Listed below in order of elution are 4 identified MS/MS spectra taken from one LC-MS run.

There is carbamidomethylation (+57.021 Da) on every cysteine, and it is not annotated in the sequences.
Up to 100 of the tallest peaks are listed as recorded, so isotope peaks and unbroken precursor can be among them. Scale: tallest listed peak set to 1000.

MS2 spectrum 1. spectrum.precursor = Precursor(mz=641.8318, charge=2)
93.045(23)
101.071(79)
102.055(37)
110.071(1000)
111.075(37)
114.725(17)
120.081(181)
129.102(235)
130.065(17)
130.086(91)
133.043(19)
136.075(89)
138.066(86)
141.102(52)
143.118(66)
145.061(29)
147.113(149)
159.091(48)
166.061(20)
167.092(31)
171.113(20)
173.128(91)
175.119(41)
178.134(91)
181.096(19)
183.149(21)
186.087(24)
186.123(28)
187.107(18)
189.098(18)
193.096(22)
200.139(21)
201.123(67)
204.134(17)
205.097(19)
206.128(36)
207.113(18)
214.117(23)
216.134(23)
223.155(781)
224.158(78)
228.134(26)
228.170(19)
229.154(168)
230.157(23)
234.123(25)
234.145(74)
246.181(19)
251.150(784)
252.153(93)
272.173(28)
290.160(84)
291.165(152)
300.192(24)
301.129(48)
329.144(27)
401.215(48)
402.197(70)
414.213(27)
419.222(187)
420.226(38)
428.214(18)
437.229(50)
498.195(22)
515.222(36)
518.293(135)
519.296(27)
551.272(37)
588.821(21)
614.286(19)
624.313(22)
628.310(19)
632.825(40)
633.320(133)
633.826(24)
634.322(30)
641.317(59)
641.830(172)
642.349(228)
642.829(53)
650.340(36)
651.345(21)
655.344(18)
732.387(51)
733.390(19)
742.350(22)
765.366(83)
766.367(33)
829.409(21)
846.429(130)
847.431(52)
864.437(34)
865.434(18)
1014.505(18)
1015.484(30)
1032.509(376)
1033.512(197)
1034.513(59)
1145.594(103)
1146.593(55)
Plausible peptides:
- HLWNVDVQGSK	99%
Modifications: none | Theoretical neutral mass: 1281.6466 Da | Stretches of unproven order: none
Assignments: 101.071: imm Q, 110.071: imm H, 111.075: imm H iso1, 129.102: y1-H2O, 130.086: y1-NH3, 145.061: GS internal, 147.113: y1, 159.091: imm W, 186.087: QG internal, 186.123: NV-CO internal, 200.139: VQ-CO internal, 214.117: NV internal, 216.134: y2-H2O, 223.155: a2, 224.158: a2 iso1, 228.134: VQ internal, 234.145: y2, 251.150: b2, 252.153: b2 iso1, 291.165: y3, 301.129: WN internal, 329.144: NVD internal, 401.215: y4-H2O, 402.197: y4-NH3, 414.213: LWN internal, 419.222: y4, 420.226: y4 iso1, 428.214: NVDV internal, 437.229: b3, 515.222: WNVD internal, 518.293: y5, 519.296: y5 iso1, 551.272: b4, 632.825: parent-H2O(2+), 633.320: y6, 634.322: y6 iso1, 641.830: parent(2+), 650.340: b5, 651.345: b5 iso1, 732.387: y7, 733.390: y7 iso1, 765.366: b6, 766.367: b6 iso1, 829.409: y8-NH3, 846.429: y8, 847.431: y8 iso1, 864.437: b7, 865.434: b7 iso1, 1014.505: y9-H2O, 1015.484: y9-NH3, 1032.509: y9, 1033.512: y9 iso1, 1034.513: y9 iso2, 1145.594: y10, 1146.593: y10 iso1

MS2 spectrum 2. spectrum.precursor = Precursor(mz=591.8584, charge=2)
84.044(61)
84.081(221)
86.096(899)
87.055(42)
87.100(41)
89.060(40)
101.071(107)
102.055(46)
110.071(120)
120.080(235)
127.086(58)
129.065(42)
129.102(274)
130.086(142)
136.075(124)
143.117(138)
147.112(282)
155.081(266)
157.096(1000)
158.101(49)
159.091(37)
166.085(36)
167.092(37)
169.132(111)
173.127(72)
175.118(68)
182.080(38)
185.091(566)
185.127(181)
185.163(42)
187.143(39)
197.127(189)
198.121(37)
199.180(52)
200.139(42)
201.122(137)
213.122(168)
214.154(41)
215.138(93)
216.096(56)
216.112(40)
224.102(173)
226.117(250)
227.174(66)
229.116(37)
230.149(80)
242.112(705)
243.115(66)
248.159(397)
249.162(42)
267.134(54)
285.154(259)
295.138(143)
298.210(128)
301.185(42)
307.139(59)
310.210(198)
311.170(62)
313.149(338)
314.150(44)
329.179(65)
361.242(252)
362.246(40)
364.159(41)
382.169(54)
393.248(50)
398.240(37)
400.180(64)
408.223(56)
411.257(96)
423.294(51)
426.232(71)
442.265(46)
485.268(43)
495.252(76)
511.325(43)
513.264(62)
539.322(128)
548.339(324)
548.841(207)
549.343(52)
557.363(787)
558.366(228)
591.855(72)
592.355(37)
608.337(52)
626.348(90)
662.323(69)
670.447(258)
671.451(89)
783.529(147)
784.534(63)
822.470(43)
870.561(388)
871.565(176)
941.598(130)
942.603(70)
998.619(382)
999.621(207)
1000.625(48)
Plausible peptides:
- SPGASLLPVLTK	99%
Modifications: none | Theoretical neutral mass: 1181.7020 Da | Stretches of unproven order: P8-V9
Assignments: 84.081: imm K-NH3, 86.096: imm L/I, 87.100: imm L/I iso1, 101.071: GA-CO internal, 127.086: PG-CO internal, 129.065: GA internal, 129.102: y1-H2O, 130.086: y1-NH3, 147.112: y1, 155.081: PG internal, 157.096: a2, 158.101: a2 iso1, 169.132: PV-CO internal, 173.127: SL-CO internal, 185.091: b2, 187.143: LT-CO internal, 197.127: PV internal, 199.180: LL-CO internal, 201.122: SL internal, 215.138: LT internal, 216.096: GAS internal, 224.102: b3-H2O, 226.117: PGA internal, 227.174: LL internal, 230.149: y2-H2O, 242.112: b3, 243.115: b3 iso1, 248.159: y2, 249.162: y2 iso1, 285.154: a4, 295.138: b4-H2O, 310.210: LPV internal, 313.149: b4, 314.150: b4 iso1, 329.179: GASL internal, 361.242: y3, 362.246: y3 iso1, 382.169: b5-H2O, 400.180: b5, 411.257: SLLP internal, 423.294: LLPV internal, 426.232: PGASL internal, 485.268: a6, 495.252: b6-H2O, 513.264: b6, 548.339: y11(2+), 548.841: y11(2+) iso1, 549.343: y11(2+) iso2, 557.363: y5, 558.366: y5 iso1, 591.855: parent(2+), 592.355: parent(2+) iso1, 608.337: b7-H2O, 626.348: b7, 670.447: y6, 671.451: y6 iso1, 783.529: y7, 784.534: y7 iso1, 822.470: b9, 870.561: y8, 871.565: y8 iso1, 941.598: y9, 942.603: y9 iso1, 998.619: y10, 999.621: y10 iso1, 1000.625: y10 iso2

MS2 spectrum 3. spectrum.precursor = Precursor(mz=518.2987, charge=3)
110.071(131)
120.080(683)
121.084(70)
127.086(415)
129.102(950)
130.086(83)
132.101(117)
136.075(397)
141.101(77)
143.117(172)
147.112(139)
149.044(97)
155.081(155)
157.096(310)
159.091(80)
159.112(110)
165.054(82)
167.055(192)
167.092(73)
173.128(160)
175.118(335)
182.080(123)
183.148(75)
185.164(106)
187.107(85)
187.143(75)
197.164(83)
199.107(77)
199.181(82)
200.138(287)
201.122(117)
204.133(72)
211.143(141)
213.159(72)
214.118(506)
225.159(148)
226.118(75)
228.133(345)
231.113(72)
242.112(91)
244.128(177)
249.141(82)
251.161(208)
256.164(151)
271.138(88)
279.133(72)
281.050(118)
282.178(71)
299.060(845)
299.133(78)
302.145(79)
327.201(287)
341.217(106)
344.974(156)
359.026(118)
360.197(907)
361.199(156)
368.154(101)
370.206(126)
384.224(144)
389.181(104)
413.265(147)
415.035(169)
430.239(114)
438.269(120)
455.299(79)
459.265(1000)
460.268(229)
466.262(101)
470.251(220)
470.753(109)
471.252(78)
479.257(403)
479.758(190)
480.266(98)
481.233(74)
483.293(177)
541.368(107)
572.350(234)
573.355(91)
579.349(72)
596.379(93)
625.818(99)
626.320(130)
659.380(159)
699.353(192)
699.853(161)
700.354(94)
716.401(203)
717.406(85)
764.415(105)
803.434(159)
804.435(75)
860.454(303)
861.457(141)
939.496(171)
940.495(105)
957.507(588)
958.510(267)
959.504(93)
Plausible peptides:
- GVVNILPGSGSLVGQR	99%
Modifications: none | Theoretical neutral mass: 1551.8733 Da | Stretches of unproven order: G1-V2, G14-Q15
Assignments: 129.102: a2, 157.096: b2, 175.118: y1, 242.112: PGS internal, 256.164: b3, 299.133: PGSG internal, 327.201: VNI internal, 341.217: NIL internal, 360.197: y3, 361.199: y3 iso1, 370.206: b4, 438.269: NILP internal, 459.265: y4, 460.268: y4 iso1, 466.262: b5-NH3, 470.251: y10-H2O(2+), 470.753: y10-H2O(2+) iso1, 471.252: y10-H2O(2+) iso2, 479.257: y10(2+), 479.758: y10(2+) iso1, 483.293: b5, 572.350: y5, 573.355: y5 iso1, 579.349: b6-NH3, 596.379: b6, 659.380: y6, 716.401: y7, 717.406: y7 iso1, 803.434: y8, 804.435: y8 iso1, 860.454: y9, 861.457: y9 iso1, 939.496: y10-H2O, 940.495: y10-H2O iso1, 957.507: y10, 958.510: y10 iso1

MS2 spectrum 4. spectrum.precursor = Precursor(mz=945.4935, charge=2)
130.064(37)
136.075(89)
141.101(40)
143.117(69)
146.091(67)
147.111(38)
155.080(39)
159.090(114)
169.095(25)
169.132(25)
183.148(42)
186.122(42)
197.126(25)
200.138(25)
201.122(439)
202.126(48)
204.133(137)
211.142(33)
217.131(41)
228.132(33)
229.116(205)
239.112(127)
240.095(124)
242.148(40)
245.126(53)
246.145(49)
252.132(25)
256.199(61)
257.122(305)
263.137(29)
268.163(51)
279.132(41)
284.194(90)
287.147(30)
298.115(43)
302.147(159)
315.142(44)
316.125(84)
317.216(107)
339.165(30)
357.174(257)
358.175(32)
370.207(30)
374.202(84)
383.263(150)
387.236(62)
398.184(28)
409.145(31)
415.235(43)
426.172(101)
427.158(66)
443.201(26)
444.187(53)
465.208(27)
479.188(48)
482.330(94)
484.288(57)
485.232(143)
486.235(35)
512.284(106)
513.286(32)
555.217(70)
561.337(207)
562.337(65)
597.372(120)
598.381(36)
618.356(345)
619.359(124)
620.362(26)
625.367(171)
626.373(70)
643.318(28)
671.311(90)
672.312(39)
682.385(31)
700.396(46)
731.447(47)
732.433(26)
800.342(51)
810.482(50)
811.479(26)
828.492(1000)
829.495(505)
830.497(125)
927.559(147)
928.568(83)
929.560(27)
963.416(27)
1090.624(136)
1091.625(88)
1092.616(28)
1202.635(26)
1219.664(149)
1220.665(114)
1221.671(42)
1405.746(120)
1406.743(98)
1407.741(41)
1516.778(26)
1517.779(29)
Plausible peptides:
- DIQQWEYVPLGPFLGK	99%
Modifications: none | Theoretical neutral mass: 1888.9723 Da | Stretches of unproven order: D1-I2, P12-F13
Assignments: 136.075: imm Y, 147.111: y1, 155.080: GP internal, 159.090: imm W, 169.132: VP-CO internal, 183.148: PL-CO internal, 186.122: y2-H2O, 197.126: VP internal, 201.122: a2, 202.126: a2 iso1, 204.133: y2, 211.142: PL internal, 217.131: PF-CO internal, 229.116: b2, 242.148: IQ internal, 245.126: PF internal, 257.122: QQ internal, 263.137: YV internal, 268.163: PLG internal, 287.147: QW-CO internal, 298.115: WE-H2O internal, 302.147: GPF internal, 315.142: QW internal, 316.125: WE internal, 317.216: y3, 339.165: b3-H2O, 357.174: b3, 358.175: b3 iso1, 370.207: IQQ internal, 426.172: QWE-H2O internal, 443.201: QQW internal, 444.187: QWE internal, 479.188: WEY internal, 485.232: b4, 486.235: b4 iso1, 512.284: PLGPF internal, 513.286: PLGPF internal iso1, 561.337: y5, 562.337: y5 iso1, 618.356: y6, 619.359: y6 iso1, 620.362: y6 iso2, 625.367: PLGPFL internal, 626.373: PLGPFL internal iso1, 643.318: a5, 671.311: b5, 672.312: b5 iso1, 731.447: y7, 828.492: y8, 829.495: y8 iso1, 830.497: y8 iso2, 927.559: y9, 928.568: y9 iso1, 963.416: b7, 1090.624: y10, 1091.625: y10 iso1, 1202.635: y11-NH3, 1219.664: y11, 1220.665: y11 iso1, 1221.671: y11 iso2, 1405.746: y12, 1406.743: y12 iso1, 1407.741: y12 iso2, 1516.778: y13-NH3, 1517.779: y13-NH3 iso1

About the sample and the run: The sample: material: liver. Enzymatic digestion was performed using trypsin. Dissociation method: HCD.